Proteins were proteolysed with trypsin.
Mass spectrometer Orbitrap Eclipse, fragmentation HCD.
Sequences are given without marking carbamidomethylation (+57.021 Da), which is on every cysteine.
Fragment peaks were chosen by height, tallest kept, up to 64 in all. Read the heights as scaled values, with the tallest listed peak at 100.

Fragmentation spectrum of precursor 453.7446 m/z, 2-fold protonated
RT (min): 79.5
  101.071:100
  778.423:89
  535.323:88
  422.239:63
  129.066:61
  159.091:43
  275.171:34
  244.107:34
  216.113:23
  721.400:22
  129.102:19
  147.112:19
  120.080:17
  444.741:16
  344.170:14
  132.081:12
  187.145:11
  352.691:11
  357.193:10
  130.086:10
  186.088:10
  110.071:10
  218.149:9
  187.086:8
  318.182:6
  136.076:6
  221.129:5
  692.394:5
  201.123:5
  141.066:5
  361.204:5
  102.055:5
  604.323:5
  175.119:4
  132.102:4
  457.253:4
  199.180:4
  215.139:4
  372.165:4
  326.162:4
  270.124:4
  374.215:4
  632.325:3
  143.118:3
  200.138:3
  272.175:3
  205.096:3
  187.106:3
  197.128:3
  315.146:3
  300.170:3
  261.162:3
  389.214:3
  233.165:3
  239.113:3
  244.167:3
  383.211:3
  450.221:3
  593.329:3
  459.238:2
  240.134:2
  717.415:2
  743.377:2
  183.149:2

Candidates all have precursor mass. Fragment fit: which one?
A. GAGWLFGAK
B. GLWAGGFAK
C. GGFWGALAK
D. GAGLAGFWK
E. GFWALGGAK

Chosen: A (GAGWLFGAK).

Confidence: confident, 99%
Ion assignments: 101.071 a2+, 120.080 imm F, 129.066 b2+, 129.102 y1-H2O+, 130.086 y1-NH3+, 147.112 y1+, 159.091 imm W, 186.088 b3+, 200.138 y2-H2O+, 201.123 y2-NH3+, 205.096 FG internal, 216.113 GW-CO internal, 218.149 y2+, 244.107 GW internal, 272.175 WL-CO internal, 275.171 y3+, 300.170 WL internal, 315.146 AGW internal, 318.182 LFG internal, 344.170 a4+, 352.691 y6-NH3++, 357.193 GWL internal, 361.204 y6++, 372.165 b4+, 422.239 y4+, 444.741 parent-H2O++, 535.323 y5+, 721.400 y6+, 778.423 y7+